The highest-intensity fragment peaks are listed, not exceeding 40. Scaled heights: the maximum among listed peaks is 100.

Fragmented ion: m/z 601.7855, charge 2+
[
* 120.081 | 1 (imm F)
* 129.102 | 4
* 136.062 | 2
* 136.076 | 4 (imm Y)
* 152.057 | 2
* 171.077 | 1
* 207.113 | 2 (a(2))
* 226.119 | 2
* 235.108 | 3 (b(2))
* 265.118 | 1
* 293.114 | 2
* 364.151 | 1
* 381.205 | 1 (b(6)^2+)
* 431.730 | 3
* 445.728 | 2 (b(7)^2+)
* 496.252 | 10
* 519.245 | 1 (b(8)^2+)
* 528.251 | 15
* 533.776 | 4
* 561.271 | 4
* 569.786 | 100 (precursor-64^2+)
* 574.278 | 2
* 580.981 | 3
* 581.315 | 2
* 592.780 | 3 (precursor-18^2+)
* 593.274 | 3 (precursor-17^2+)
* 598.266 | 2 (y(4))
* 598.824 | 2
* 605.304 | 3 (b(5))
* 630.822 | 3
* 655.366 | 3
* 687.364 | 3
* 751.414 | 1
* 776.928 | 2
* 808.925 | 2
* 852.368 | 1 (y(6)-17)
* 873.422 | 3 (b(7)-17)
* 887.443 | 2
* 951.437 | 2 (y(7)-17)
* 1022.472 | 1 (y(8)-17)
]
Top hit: YAVRDREM[Oxidation]F
Match confidence: 99%
Modifications: oxidation on M8
Monoisotopic mass: 1201.5550 Da
Error: +1.2 ppm
Share of listed intensity explained: 64%
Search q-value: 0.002
Stretches of unproven order: Y1-A2, V3-D5

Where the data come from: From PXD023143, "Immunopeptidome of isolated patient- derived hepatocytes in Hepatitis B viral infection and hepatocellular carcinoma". The sample was prepared from Homo sapiens. Experimental condition: extract: HLA-I bound peptides (immunoprecipitation). Take into account that no protease digestion was applied to these peptides. The instrument in this experiment was Orbitrap Fusion Lumos; ions were fragmented by HCD.